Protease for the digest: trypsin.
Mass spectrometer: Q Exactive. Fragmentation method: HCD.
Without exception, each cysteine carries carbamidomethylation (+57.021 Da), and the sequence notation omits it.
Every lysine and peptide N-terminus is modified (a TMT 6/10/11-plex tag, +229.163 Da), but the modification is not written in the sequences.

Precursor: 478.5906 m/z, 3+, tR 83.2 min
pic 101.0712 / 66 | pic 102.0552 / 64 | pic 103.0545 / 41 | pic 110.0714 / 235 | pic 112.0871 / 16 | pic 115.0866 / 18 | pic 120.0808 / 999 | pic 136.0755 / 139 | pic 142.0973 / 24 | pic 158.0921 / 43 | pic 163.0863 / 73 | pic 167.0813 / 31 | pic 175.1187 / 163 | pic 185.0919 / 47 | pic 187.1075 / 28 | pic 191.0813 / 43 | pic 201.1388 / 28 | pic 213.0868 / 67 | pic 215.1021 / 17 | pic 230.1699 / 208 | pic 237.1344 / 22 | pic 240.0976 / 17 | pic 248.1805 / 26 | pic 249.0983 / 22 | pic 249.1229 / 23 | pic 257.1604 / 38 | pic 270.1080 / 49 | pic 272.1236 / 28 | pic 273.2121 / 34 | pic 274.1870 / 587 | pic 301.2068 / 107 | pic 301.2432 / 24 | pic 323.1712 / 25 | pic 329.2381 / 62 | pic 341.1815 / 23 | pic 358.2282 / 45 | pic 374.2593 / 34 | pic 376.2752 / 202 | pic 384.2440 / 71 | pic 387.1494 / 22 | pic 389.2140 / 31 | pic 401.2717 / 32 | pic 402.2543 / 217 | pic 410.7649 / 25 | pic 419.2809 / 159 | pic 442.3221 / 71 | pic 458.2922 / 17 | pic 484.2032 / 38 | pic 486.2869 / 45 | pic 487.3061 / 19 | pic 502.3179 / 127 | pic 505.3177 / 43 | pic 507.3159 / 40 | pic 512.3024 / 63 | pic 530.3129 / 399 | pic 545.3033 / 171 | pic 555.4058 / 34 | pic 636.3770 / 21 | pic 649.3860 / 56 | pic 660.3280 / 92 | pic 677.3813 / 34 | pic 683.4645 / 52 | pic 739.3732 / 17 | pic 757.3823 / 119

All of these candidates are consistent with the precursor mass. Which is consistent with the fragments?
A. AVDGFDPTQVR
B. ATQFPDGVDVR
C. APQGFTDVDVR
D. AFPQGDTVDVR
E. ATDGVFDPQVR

Final answer: B, ATQFPDGVDVR. Matched b and y ions per candidate: 3 for A, 10 for B, 4 for C, 4 for D and 4 for E.

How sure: confident
What each peak is: imm F at 120.08, y2 at 274.19, b3 at 530.31, b2 at 402.25, whole tag at 230.17, y5 at 545.30, y1 at 175.12, a3 at 502.32, y7 at 757.38, b1 at 301.21, y6 at 660.33, b2-H2O at 384.24, int(PD) at 213.09, imm Q at 101.07, b3-H2O at 512.30, a4 at 649.39, int(PDG) at 270.11, int(PD-CO) at 185.09, y1-NH3 at 158.09, int(PDGVD) at 484.20, y2-NH3 at 257.16, a2 at 374.26, b4 at 677.38, a1 at 273.21, y3 at 389.21, int(DGV) at 272.12, int(VD-CO) at 187.11, int(DGVD) at 387.15, y7-H2O at 739.37, int(VD) at 215.10, imm R-NH3 at 112.09